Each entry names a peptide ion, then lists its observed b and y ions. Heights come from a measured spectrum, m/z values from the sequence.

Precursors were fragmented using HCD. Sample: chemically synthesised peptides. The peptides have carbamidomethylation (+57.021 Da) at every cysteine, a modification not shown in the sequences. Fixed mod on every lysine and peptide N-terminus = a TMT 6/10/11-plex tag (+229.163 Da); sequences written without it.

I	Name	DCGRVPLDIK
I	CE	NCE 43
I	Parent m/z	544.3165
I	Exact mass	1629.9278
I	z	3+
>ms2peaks
359.68 <1.00> = b4^2;
489.36 <0.84> = y2;
376.28 <0.72> = y1;
571.79 <0.70> = b8^2;
345.20 <0.41> = b1;
604.39 <0.29> = y3;
814.52 <0.24> = y5;
643.88 <0.21> = y9^2;
562.25 <0.16> = b3;
505.23 <0.14> = b2;
717.47 <0.12> = y4;
514.28 <0.07> = b7^2;
407.77 <0.06> = y5^2;
409.21 <0.04> = b5^2;
457.74 <0.04> = b6^2;
1142.58 <0.04> = b8;
718.35 <0.03> = b4;
563.86 <0.02> = y8^2;
817.42 <0.01> = b5

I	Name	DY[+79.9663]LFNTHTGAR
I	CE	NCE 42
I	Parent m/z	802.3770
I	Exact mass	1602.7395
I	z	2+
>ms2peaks
175.12 <1.00> = y1;
345.20 <0.66> = b1;
588.23 <0.25> = b2;
701.31 <0.21> = b3;
541.28 <0.17> = y5;
962.42 <0.17> = b5;
303.18 <0.16> = y3;
404.23 <0.15> = y4;
642.33 <0.14> = y6;
848.38 <0.13> = b4;
756.37 <0.10> = y7;
1259.56 <0.08> = y10;
1429.64 <0.07> = b10;
903.44 <0.06> = y8;
246.16 <0.05> = y2

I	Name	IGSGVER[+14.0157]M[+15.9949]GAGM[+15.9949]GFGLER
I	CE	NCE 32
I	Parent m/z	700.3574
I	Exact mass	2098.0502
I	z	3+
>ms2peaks
175.12 <1.00> = y1;
772.44 <0.69> = b6;
643.40 <0.56> = b5;
343.25 <0.41> = b1;
471.78 <0.26> = b7^2;
678.36 <0.24> = y6;
664.32 <0.15> = y12^2;
544.33 <0.13> = b4;
474.27 <0.12> = y4;
962.98 <0.10> = b17^2;
545.30 <0.09> = b8^2;
841.91 <0.09> = b15^2;
1010.47 <0.08> = y10;
711.36 <0.07> = b12^2;
739.87 <0.07> = b13^2;
878.91 <0.07> = y17^2;
882.41 <0.07> = y8;
898.46 <0.07> = b16^2;
304.16 <0.06> = y2;
400.28 <0.06> = b2;
487.31 <0.06> = b3;
621.34 <0.06> = y5;
637.84 <0.05> = b11^2;
579.26 <0.04> = y11^2;
609.33 <0.04> = b10^2;
813.40 <0.04> = b14^2;
953.45 <0.03> = y9;
413.20 <0.02> = y7^2;
417.25 <0.02> = y3;
573.81 <0.02> = b9^2;
825.39 <0.02> = y7;
1157.51 <0.02> = y11

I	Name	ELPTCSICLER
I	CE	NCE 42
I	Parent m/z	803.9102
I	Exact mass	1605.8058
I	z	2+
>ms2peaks
359.21 <1.00> = b1;
175.12 <0.41> = y1;
472.30 <0.36> = b2;
1135.52 <0.10> = y9;
917.46 <0.08> = b6;
577.28 <0.06> = y4;
670.40 <0.06> = b4;
304.16 <0.05> = y2;
417.25 <0.05> = y3;
830.43 <0.05> = b5;
1248.61 <0.05> = y10;
777.39 <0.04> = y6;
690.36 <0.03> = y5;
937.42 <0.03> = y7;
1038.47 <0.03> = y8;
569.35 <0.02> = b3;
1030.54 <0.02> = b7

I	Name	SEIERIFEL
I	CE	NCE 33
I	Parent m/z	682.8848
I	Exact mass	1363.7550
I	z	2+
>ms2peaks
617.34 <1.00> = b8^2;
422.74 <0.47> = b5^2;
559.33 <0.24> = b3;
688.37 <0.24> = b4;
446.24 <0.22> = b2;
677.40 <0.22> = y5;
552.82 <0.20> = b7^2;
919.52 <0.16> = y7;
317.20 <0.11> = b1;
479.28 <0.10> = b6^2;
1048.57 <0.10> = y8;
806.44 <0.07> = y6;
408.21 <0.06> = y3;
132.10 <0.04> = y1;
261.14 <0.03> = y2;
844.47 <0.03> = b5;
521.30 <0.02> = y4;
1233.67 <0.02> = b8